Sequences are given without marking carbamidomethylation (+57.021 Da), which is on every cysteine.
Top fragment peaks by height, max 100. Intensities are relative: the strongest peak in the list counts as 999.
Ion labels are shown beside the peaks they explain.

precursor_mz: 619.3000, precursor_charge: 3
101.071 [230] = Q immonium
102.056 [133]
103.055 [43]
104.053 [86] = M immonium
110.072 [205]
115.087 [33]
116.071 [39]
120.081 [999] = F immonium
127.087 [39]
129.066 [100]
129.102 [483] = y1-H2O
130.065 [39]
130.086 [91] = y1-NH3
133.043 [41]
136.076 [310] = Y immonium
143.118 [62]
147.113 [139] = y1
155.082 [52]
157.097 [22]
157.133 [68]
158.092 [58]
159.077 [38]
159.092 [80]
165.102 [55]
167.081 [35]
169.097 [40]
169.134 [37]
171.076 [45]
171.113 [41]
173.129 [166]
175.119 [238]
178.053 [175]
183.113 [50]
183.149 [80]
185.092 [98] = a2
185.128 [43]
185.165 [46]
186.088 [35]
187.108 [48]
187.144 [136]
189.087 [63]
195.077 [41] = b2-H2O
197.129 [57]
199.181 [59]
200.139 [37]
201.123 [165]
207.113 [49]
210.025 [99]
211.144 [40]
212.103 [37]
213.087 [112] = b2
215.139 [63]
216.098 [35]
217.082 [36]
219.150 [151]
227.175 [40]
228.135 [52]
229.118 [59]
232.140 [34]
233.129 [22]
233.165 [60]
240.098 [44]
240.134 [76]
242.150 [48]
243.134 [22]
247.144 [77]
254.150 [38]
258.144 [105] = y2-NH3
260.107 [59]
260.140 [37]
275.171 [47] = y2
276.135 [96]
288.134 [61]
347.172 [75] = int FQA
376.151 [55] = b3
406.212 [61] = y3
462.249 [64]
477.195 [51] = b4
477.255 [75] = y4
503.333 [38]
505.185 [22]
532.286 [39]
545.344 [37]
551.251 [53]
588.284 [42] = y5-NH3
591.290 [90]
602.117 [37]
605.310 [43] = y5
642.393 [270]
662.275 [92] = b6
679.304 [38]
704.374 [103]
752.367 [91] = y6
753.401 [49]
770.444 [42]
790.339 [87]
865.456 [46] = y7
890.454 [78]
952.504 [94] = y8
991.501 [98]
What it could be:
* DPYTGQQ[Deamidated]ISLFQAMQK 70%
* DPYTGQQISLFQAMQK as its M+1 isotope 20%
* DPYTGQ[Deamidated]QISLFQAMQK 10%
Neutral mass: 1854.878 Da

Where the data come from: Species sampled: Homo sapiens. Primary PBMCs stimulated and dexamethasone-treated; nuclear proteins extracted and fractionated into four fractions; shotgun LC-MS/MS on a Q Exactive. Recorded for this sample: material: peripheral blood mononuclear cells; treatment: inflammatory stimulation plus dexamethasone; extract: nuclear proteins; method: Q Exactive LC-MS/MS. Digestion: trypsin. Precursors were fragmented using HCD.